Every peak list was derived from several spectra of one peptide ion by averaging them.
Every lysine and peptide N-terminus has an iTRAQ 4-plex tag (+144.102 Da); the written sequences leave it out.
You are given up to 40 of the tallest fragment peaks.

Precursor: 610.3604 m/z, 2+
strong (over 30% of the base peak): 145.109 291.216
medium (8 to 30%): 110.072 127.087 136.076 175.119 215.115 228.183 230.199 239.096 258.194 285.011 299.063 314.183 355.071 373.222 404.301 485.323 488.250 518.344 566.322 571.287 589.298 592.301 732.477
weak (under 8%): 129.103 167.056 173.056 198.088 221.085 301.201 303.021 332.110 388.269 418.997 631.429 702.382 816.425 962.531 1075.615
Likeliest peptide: IDDTLNIK
Estimated confidence: 0.99
Other contenders: none
Modified residues: only the fixed ones
Chemical formula: C48[13C]6H94N12[15N]2O17
Calculated mass: 1218.7063 Da
Explained intensity: 57%
Cleavages seen: 7 of 7
Protein: Glycylpeptide N-tetradecanoyltransferase (NMT, Q8ILW6)
Location: 244-251
Fragment annotation: 291.216 y1 +K, 404.301 y2 +I, 518.344 y3 +N, 631.429 y4 +L, 732.477 y5 +T, 962.531 y7 +DD, 258.194 b1 +I, 373.222 b2 +D, 488.250 b3 +D, 589.298 b4 +T, 702.382 b5 +L, 816.425 b6 +N, 571.287 b4-H2O, 230.199 a1, 332.110 int DDT, 145.109 cleaved tag

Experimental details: Taxonomy: Plasmodium falciparum. Dissociation method: HCD.